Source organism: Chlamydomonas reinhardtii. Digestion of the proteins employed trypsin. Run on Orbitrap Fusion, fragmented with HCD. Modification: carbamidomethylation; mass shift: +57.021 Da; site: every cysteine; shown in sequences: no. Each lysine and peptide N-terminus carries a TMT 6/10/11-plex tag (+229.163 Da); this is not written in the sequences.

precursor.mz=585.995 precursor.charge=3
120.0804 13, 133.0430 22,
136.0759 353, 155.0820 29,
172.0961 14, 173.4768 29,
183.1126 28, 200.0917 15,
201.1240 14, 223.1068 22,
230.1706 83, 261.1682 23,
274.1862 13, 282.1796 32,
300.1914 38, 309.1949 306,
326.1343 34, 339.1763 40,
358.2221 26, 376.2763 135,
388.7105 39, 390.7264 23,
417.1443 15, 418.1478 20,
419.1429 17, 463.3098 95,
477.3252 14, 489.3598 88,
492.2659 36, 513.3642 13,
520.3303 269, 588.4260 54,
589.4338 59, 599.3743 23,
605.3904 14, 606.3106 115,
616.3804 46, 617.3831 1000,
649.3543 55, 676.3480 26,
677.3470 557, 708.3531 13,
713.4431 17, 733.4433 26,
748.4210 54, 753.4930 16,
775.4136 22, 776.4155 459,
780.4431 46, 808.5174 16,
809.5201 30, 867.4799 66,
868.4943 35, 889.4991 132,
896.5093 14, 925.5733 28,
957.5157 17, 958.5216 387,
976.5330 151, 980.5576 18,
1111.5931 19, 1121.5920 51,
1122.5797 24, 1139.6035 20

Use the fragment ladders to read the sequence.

The precursor sits at m/z 585.995 with charge 3+, so the neutral mass is 1754.963 Da.

Reading from the C-terminal end, the y series starts at water plus a proton (19.018):
y1 376.2763: +357.2585 = K(+229.16)
y2 463.3098: +87.0335 = S
y3 520.3303: +57.0205 = G
y4 617.3831: +97.0528 = P
y5 780.4431: +163.0600 = Y
y6 867.4799: +87.0368 = S
y7 980.5576: +113.0777 = L/I
MH+ minus the last y ion: 775.41 = a gap, not read here

b ions: N-terminus first, starting mass one proton (1.007):
b2 492.2659: +491.2586 = a gap that may be D + F, or M + M, after taking off the terminal +229.16 (this step gives no order)
b3 606.3106: +114.0447 = N
b4 677.3470: +71.0364 = A
b5 776.4155: +99.0685 = V
b6 889.4991: +113.0836 = L/I
b7 976.5330: +87.0339 = S
b8 1139.6035: +163.0705 = Y

So far the sequence reads [gap 491.2586]NAVLSYPGSK, with masses in place of the unread parts. I and L are not distinguished.

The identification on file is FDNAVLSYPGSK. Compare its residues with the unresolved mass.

491.2586: [TMT6plex]-FD, 491.258 by calculation
Its calculated mass is 1754.961 Da, and the precursor gives 1754.963.

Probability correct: 99%
Annotation: 376.28 (y(1)) | 463.31 (y(2)) | 520.33 (y(3)) | 617.38 (y(4)) | 309.19 (y(4)^2) | 780.44 (y(5)) | 390.73 (y(5)^2) | 867.48 (y(6)) | 980.56 (y(7)) | 492.27 (b(2)) | 606.31 (b(3)) | 677.35 (b(4)) | 776.42 (b(5)) | 889.50 (b(6)) | 976.53 (b(7)) | 1139.60 (b(8)) | 599.37 (y(4)-18) | 300.19 (y(4)-18^2) | 958.52 (b(7)-18) | 1121.59 (b(8)-18) | 649.35 (a(4)) | 748.42 (a(5)) | 1111.59 (a(8)) | 155.08 (int(PG)) | 183.11 (int(LS-18)) | 201.12 (int(LS)) | 120.08 (F immonium) | 136.08 (Y immonium) | 230.17 (tag ion)